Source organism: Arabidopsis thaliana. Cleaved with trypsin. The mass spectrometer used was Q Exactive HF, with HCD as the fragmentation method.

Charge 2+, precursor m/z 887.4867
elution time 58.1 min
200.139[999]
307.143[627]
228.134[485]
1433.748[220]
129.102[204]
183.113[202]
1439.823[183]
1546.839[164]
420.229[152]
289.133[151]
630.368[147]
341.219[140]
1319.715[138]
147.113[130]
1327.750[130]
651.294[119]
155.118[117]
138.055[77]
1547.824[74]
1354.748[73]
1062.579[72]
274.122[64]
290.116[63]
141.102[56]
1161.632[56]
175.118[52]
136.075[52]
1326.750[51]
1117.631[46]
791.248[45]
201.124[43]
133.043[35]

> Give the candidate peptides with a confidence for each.
NILNGTVFREPIIC[Carbamidomethyl]K 99%

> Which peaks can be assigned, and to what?
200.139 (a2), 307.143 (y2), 228.134 (b2), 1433.748 (y12), 129.102 (y1-18), 183.113 (int TV-18), 1546.839 (y13), 420.229 (y3), 289.133 (y2-18), 630.368 (y5), 341.219 (b3), 1319.715 (y11), 147.113 (y1), 1354.748 (b12), 1062.579 (y8), 274.122 (int IC[Carbamidomethyl]), 290.116 (y2-17), 1161.632 (y9), 1326.750 (a12), 201.124 (int TV), 133.043 (Imm-C(cam))